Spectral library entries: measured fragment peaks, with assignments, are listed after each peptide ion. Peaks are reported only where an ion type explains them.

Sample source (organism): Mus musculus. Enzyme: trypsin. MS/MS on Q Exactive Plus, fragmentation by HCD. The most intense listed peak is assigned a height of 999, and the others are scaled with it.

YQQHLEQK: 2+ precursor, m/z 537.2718
mz: 84.045, int: 151 <E-H2O immonium>;
mz: 84.082, int: 459 <K-NH3 immonium>;
mz: 86.097, int: 189 <L/I immonium>;
mz: 101.072, int: 171 <Q immonium>;
mz: 110.072, int: 363 <H immonium>;
mz: 129.103, int: 867 <y1-H2O>;
mz: 130.087, int: 226 <y1-NH3>;
mz: 136.076, int: 999 <Y immonium>;
mz: 147.113, int: 412 <y1>;
mz: 258.146, int: 196 <y2-NH3>;
mz: 292.130, int: 236 <b2>;
mz: 386.204, int: 145 <y3-H2O>;
mz: 447.230, int: 154 <y7-NH3 2+>;
mz: 517.303, int: 145 <y4>;
mz: 654.362, int: 178 <y5>;
mz: 765.397, int: 177 <y6-NH3>;
mz: 782.423, int: 150 <y6>
Reliability: very strong